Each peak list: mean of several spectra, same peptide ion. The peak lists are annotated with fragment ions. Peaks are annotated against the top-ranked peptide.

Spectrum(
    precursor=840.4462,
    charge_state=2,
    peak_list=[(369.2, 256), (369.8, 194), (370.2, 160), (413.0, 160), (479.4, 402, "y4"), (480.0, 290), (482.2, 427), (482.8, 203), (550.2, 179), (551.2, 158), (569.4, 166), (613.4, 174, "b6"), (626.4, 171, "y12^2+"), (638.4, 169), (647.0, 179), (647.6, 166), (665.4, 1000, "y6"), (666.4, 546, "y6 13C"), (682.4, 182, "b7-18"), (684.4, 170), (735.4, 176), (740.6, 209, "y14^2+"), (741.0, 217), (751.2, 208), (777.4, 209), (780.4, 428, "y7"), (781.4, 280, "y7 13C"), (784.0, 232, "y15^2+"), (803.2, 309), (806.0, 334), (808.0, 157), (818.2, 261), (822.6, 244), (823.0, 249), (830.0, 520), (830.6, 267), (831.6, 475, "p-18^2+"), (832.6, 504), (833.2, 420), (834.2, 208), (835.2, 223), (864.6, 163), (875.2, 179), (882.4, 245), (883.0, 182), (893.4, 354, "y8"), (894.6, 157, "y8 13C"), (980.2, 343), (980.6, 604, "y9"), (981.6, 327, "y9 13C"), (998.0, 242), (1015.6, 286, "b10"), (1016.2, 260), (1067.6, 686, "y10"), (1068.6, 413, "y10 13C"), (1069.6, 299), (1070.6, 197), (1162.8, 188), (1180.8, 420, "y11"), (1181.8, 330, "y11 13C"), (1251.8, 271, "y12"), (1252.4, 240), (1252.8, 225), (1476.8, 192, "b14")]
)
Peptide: LSVEALSSLDGEFKGK [0.99]
Formula: C74H122N18O26
Calculated monoisotopic mass: 1678.8778 Da
Order not shown by the fragments: V3-E4, G11-E12, F13-K14, G15-K16

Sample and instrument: The analysed material came from Danio rerio. Fragment ions were generated by CID. Expect fragment mass errors of up to 0.5 m/z.